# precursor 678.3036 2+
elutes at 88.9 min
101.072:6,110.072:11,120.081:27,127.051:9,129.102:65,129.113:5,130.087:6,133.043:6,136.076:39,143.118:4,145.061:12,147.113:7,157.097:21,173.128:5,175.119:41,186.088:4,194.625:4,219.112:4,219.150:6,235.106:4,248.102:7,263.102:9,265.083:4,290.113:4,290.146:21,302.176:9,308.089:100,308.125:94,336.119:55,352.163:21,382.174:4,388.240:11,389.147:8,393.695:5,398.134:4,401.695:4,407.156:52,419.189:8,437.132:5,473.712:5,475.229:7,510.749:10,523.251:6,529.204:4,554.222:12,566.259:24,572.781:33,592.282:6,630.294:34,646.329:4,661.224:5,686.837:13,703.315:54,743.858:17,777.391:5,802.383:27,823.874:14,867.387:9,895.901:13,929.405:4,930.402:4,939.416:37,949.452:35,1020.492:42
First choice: D[+57.0215]YAFVHFEDR (65%) or [+57.0215]-DYAFVHFEDR (25%)
Species: Homo sapiens | Observed mass: 1354.593 Da
Peak identities under the best match: {"308.125": "a2", "336.119": "b2", "703.315": "y5", "407.156": "b3", "1020.492": "y8", "175.119": "y1", "136.076": "imm(Y)", "949.452": "y7", "802.383": "y6", "120.081": "imm(F)", "566.259": "y4", "290.146": "y2", "352.163": "y5 2+", "145.061": "a1", "554.222": "b4", "110.072": "imm(H)", "510.749": "y8 2+", "389.147": "b3-H2O", "419.189": "y3", "475.229": "y7 2+", "592.282": "y9 2+", "129.113": "imm(R)", "401.695": "y6 2+", "235.106": "internal YA", "529.204": "internal HFED", "219.112": "internal AF", "382.174": "internal YAF"}

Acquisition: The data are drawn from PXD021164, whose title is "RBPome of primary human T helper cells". Species sampled: Homo sapiens. Proteins were digested with trypsin. Fragment spectra were generated by HCD and measured on Q Exactive HF.